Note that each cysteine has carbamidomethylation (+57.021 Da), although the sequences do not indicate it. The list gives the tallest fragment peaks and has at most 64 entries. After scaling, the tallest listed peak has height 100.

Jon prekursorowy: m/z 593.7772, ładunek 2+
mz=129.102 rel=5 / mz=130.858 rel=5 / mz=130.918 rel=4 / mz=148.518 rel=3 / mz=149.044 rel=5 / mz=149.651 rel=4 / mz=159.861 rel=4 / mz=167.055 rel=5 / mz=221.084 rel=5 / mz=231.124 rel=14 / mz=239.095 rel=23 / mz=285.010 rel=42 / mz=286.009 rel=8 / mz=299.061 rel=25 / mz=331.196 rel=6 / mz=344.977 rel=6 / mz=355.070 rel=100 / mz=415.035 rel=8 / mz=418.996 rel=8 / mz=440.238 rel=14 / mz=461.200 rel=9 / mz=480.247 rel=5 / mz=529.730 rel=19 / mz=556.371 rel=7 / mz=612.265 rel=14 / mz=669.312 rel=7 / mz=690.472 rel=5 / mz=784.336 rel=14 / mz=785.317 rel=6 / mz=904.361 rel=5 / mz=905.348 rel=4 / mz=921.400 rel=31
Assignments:
440.238  y3
669.312  y5
784.336  y6
921.400  y7
461.200  y7^2
529.730  y8^2
904.361  y7-NH3
Possible sequences:
- KHHDNDHQR, 99%
Modifications: none; Elemental formula: C47H71N21O16; Precursor mass error: +0.9 ppm; Share of listed intensity explained: 24%; Cleavages seen: 5 of 8; Source protein: Transducin-like enhancer protein 4 (TLE4, Q04727); Organism: Homo sapiens; Measured neutral mass: 1185.540 Da; Residues the ladder does not order: N5-D6, H7-R9

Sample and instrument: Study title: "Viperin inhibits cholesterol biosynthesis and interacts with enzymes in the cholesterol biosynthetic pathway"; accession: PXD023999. Organism of origin: Homo sapiens. Peptides were generated by digestion with trypsin. Mass spectrometer: Orbitrap Fusion. Fragmentation method: HCD.